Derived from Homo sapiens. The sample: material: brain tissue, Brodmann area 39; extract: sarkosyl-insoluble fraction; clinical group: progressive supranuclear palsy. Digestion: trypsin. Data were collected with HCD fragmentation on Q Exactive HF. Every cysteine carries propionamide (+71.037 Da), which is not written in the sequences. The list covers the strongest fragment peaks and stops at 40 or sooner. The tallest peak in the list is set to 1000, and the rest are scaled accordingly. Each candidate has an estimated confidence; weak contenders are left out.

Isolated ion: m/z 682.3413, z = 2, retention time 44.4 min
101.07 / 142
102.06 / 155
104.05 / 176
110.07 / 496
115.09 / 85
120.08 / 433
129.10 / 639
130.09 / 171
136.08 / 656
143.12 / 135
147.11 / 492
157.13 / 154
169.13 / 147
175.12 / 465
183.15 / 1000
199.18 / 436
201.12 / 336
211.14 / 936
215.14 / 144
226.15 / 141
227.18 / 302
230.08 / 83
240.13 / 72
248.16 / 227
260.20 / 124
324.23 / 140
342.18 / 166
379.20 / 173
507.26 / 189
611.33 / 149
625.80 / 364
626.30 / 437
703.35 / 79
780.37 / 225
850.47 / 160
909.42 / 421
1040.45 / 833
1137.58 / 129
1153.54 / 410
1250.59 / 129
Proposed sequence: LPLMECVQMTK, probability 99%
Modified residues: only the fixed ones
Calculated mass: 1362.6710 Da
Precursor error: -2.1 ppm
Intensity explained: 61%
Bonds covered: 9 of 10
Residues whose order the peaks leave open: C6-V7
Annotated peaks:
101.07 / 142 [imm Q]
102.06 / 155 [imm E]
104.05 / 176 [imm M]
110.07 / 496 [?]
115.09 / 85 [?]
120.08 / 433 [?]
129.10 / 639 [y1-H2O]
130.09 / 171 [y1-NH3]
136.08 / 656 [?]
143.12 / 135 [?]
147.11 / 492 [y1]
157.13 / 154 [?]
169.13 / 147 [?]
175.12 / 465 [?]
183.15 / 1000 [a2]
199.18 / 436 [?]
201.12 / 336 [?]
211.14 / 936 [b2]
215.14 / 144 [?]
226.15 / 141 [?]
227.18 / 302 [?]
230.08 / 83 [?]
240.13 / 72 [?]
248.16 / 227 [y2]
260.20 / 124 [?]
324.23 / 140 [b3]
342.18 / 166 [int PLM]
379.20 / 173 [y3]
507.26 / 189 [y4]
611.33 / 149 [?]
625.80 / 364 [y10 2+]
626.30 / 437 [y10 2+ iso1]
703.35 / 79 [?]
780.37 / 225 [y6]
850.47 / 160 [?]
909.42 / 421 [y7]
1040.45 / 833 [y8]
1137.58 / 129 [?]
1153.54 / 410 [y9]
1250.59 / 129 [y10]